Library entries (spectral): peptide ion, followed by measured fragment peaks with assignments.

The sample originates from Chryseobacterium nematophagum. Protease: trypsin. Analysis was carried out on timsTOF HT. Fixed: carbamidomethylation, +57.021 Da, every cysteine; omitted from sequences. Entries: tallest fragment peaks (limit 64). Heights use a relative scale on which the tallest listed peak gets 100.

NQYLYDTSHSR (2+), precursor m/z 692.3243
226.084	3 = b2-NH3
243.108	3 = b2
371.135	2
389.147	10 = b3-NH3
406.162	3
406.172	25 = b3
407.181	4
433.192	3 = y7++
436.095	2
453.271	3
486.245	7 = y4
491.267	2
502.226	3 = b4-NH3
519.258	4 = b4
563.780	3
570.266	6 = y5-NH3
571.282	2
571.774	4
581.364	3
587.289	23 = y5
591.339	2
591.831	4
613.778	3
614.295	2
615.322	4
629.323	3
670.839	2
671.336	2
679.847	9
683.382	2
684.836	3
702.317	40 = y6
806.324	3
847.363	3 = y7-H2O
847.379	3
848.351	3 = y7-NH3
864.345	2
865.379	75 = y7
934.422	2
959.458	4
961.448	4 = y8-NH3
978.465	46 = y8
988.445	4
988.466	3
1045.446	5
1129.551	2
1141.528	50 = y9
1251.585	9 = y10-H2O
1252.568	13 = y10-NH3
1255.602	3
1269.589	6 = y10
1270.679	3
1273.595	4
1279.563	5
1288.557	2
1306.573	4
1330.567	4
1331.549	2
1348.586	14
1365.607	9
1366.709	36
1368.575	3
1383.631	24 = parent
1384.720	100
Confidence: near certain, 99%

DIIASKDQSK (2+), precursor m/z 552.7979
201.121	1 = a2
234.145	1 = y2
287.157	1
294.651	1 = y5-NH3++
326.208	2
331.125	1 = DQS internal
331.153	1
331.162	1 = SKD internal
338.178	1
342.201	3 = b3
342.212	1
345.181	2 = y3-NH3
345.196	1
346.680	1 = y6++
357.210	1
363.202	1 = b7-H2O++
402.199	1 = ASKD internal
407.212	1
419.228	2
459.213	1
459.223	1 = y4-H2O
477.227	8 = y4
477.238	4
479.192	1
487.214	1
495.290	2 = y9++
497.274	2
500.254	1
500.787	1
512.253	2
515.283	3
530.263	4
531.249	1
543.800	2 = parent-H2O++
544.288	3 = parent-NH3++
546.262	1
547.276	1
587.320	1 = y5-H2O
599.275	1
605.327	13 = y5
617.293	5
635.305	2
674.347	8 = y6-H2O
692.339	5
692.360	46 = y6
743.388	4 = b7
745.388	7 = y7-H2O
745.401	1
746.369	4 = y7-NH3
748.391	2
763.368	3
763.397	100 = y7
763.417	2
773.378	2
858.463	2 = y8-H2O
858.481	2
859.452	2 = y8-NH3
876.480	62 = y8
878.500	2
886.468	1
915.355	1
940.470	1 = b9-H2O
959.499	1
1104.590	36 = parent
Confidence: near certain, 99%

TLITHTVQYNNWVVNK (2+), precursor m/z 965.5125
261.156	2 = y2
360.223	2 = y3
459.294	1 = y4
548.322	1 = b5-H2O
566.334	1 = b5
645.369	2 = y5
667.373	4 = b6
748.436	1 = b7-H2O
751.378	3 = y12++
766.440	1 = b7
802.400	1
873.446	1 = y7
875.464	1
894.495	1 = b8
957.995	2
958.016	1
1263.648	1 = y10
1471.748	3 = b12
1502.763	1
1570.795	1 = b13
1602.807	4 = y13
1715.888	3 = y14
1912.009	7
1913.979	2
1930.013	100 = parent
Confidence: near certain, 99%

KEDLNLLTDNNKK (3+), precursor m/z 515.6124
275.204	9 = y2
284.645	12
309.666	8 = y5++
313.143	7
326.045	9
327.203	9
341.146	13
360.190	22 = y6++
408.221	9 = y7-NH3++
416.733	10 = y7++
429.124	9
437.748	12
439.169	10
447.168	7
452.223	10
456.249	10 = DLNL internal
461.189	12
477.575	10
494.740	9
507.248	11
510.273	13
533.303	11
554.319	7
556.295	15
565.251	18
568.297	12
570.346	11
583.251	7
583.270	49 = b5-NH3
583.289	13
585.288	11
595.770	7
596.646	8
600.294	33
600.304	26 = b5
614.067	19
618.320	13 = y5
619.817	7
626.226	15
636.305	10
665.289	7
668.360	8
675.351	8
677.369	12
681.342	8
684.322	8
690.296	8
690.345	9
696.353	9 = b6-NH3
699.863	14 = b12++
702.345	7 = y6-NH3
703.332	7
713.380	34 = b6
713.392	45
719.369	100 = y6
720.360	9
723.900	8
726.394	10
775.338	11
809.460	8
810.897	9
832.453	36 = y7
945.548	9 = y8
1253.648	25
Confidence: near certain, 99%